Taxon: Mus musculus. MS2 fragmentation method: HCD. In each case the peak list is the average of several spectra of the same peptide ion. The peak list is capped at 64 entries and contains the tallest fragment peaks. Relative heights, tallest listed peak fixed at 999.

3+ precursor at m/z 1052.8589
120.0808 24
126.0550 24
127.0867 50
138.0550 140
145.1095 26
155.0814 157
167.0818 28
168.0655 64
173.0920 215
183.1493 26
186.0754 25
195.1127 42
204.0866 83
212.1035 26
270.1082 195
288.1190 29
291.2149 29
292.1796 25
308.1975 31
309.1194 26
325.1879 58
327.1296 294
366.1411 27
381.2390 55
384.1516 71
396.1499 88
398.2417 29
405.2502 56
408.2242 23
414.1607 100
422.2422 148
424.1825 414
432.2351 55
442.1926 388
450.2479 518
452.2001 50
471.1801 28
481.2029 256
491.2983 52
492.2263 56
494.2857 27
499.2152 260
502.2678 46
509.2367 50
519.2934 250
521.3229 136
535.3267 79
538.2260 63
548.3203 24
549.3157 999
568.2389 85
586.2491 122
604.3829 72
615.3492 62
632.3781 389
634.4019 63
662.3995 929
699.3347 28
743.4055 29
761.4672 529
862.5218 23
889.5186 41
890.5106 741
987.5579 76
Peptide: [iTRAQ4plex]-FSAVLVEPPPLNLPSAGLS[Phospho]SQELSGPGDGP (long shot, 30%); else [iTRAQ4plex]-FSAVLVEPPPLNLPSAGLSS[Phospho]QELSGPGDGP (long shot, 30%); else [iTRAQ4plex]-FSAVLVEPPPLNLPS[Phospho]AGLSSQELSGPGDGP (long shot, 25%)
Same sequence; the site is what is uncertain.
Protein: Transcription intermediary factor 1-beta (Trim28, Q62318)
Protein positions: 805-834
Organism: Mus musculus
Labelled peaks, taking the likeliest candidate: 173.0920 (y2), 288.1190 (y3), 442.1926 (y5), 499.2152 (y6), 586.2491 (y7), 699.3347 (y8), 292.1796 (b1), 450.2479 (b3), 549.3157 (b4), 662.3995 (b5), 761.4672 (b6), 890.5106 (b7), 987.5579 (b8), 155.0814 (y2-H2O), 270.1082 (y3-H2O), 327.1296 (y4-H2O), 424.1825 (y5-H2O), 481.2029 (y6-H2O), 568.2389 (y7-H2O), 432.2351 (b3-H2O), 521.3229 (a4), 634.4019 (a5), 862.5218 (a7), 195.1127 (int PP), 212.1035 (int GPG), 308.1975 (int PPL), 325.1879 (int PLN), 405.2502 (int PPPL), 422.2422 (int PPLN), 519.2934 (int PPPLN), 535.3267 (int PPLNL), 632.3781 (int PPPLNL), 120.0808 (imm F), 145.1095 (whole tag)